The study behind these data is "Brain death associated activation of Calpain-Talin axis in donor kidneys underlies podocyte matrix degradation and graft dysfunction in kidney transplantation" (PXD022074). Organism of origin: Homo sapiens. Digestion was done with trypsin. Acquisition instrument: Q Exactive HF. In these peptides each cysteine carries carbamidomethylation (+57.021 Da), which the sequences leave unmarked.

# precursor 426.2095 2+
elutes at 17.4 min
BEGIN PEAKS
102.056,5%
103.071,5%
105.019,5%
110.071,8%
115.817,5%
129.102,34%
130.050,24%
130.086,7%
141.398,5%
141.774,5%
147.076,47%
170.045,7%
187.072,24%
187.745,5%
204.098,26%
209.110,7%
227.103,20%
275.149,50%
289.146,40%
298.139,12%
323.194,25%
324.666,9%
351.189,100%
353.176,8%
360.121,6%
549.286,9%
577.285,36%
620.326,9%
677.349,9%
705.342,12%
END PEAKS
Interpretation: RGHPEAGQ
Probability correct: 98%
Formula: C34H54N14O12
Monoisotopic mass: 850.4046 Da
Precursor error: -0.1 ppm
Share of listed intensity explained: 73%
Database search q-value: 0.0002
From protein: Putative hydroxypyruvate isomerase (HYI, Q5T013)
Organism: Homo sapiens
Neutral mass: 850.404 Da
Fragment ions: 102.056 E immonium; 110.071 H immonium; 130.050 y1-NH3; 147.076 y1; 187.072 y2-NH3; 204.098 y2; 227.103 int(PE); 289.146 b5 2+; 298.139 int(PEA); 323.194 a3; 324.666 b6 2+; 351.189 b3; 353.176 b7 2+; 549.286 a5; 577.285 b5; 677.349 a7; 705.342 b7